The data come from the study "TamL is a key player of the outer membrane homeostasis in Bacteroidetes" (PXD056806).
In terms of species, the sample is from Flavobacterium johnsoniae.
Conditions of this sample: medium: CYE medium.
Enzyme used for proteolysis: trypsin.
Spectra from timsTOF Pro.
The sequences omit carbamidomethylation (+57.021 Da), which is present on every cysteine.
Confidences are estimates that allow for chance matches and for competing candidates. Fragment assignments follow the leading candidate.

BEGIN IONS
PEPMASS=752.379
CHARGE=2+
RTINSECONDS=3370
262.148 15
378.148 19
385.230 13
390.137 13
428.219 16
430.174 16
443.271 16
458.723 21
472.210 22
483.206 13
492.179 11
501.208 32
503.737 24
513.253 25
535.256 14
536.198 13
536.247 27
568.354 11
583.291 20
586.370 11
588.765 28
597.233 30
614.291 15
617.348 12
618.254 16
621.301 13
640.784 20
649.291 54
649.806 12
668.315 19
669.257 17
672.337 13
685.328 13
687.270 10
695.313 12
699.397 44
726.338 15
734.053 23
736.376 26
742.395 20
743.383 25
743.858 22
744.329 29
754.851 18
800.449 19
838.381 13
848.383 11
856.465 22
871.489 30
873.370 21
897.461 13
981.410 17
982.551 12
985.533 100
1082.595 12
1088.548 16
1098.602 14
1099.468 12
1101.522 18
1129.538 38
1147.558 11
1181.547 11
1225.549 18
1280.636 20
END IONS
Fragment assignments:
  501.208 b5-H2O
  687.270 b7-NH3
  699.397 y6
  743.383 precursor-H2O^2
  743.858 precursor-NH3^2
  800.449 y7
  871.489 y8
  985.533 y9
  1098.602 y10
  1129.538 b11-NH3
Peptide: CGSTLNATDLINPK
Reliability: strong
Modifications: only the fixed ones
Calculated mass: 1502.7399 Da
Intensity explained: 26%
Bonds covered: 5 of 13
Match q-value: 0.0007
Protein match: Methionine--tRNA ligase (metG, A5FLM7)
Organism: Flavobacterium johnsoniae
Precursor neutral mass: 1502.743 Da
Residues whose order the peaks leave open: C1-T4, D9-K14